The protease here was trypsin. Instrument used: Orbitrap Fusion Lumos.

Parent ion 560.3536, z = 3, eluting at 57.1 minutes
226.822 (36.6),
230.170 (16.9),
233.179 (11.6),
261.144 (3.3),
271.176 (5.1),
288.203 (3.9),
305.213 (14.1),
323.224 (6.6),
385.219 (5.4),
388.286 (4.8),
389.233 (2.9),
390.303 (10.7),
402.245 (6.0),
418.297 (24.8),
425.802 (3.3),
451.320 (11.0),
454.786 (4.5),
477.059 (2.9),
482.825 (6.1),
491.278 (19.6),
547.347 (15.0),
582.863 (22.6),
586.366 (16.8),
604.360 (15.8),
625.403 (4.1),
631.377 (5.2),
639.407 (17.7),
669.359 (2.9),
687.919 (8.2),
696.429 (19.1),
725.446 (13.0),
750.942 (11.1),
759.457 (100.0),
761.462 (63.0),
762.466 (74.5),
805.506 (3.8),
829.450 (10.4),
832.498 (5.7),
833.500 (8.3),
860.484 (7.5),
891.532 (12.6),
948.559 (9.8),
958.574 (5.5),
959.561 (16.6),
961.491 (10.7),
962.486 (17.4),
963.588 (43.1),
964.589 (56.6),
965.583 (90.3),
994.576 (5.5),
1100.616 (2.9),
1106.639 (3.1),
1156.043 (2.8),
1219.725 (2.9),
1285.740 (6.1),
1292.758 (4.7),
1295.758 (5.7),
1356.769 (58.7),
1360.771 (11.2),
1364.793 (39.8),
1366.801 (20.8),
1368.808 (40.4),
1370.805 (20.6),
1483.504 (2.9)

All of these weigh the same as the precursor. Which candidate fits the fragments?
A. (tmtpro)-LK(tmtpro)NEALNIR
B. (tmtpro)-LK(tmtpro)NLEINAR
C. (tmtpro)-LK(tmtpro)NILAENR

Option A. Matching b and y ions: 12 for A, 5 for B and 5 for C.

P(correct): 0.99
Fragment annotation:
271.176 y2-NH3
288.203 y2
305.213 whole tag
385.219 y3-NH3
390.303 a1
402.245 y3
418.297 b1
425.802 b2^2+
482.825 b3^2+
547.347 b4^2+
582.863 b5^2+
586.366 y5
631.377 y8^2+
639.407 b6^2+
687.919 b7-NH3^2+
696.429 b7^2+
829.450 y7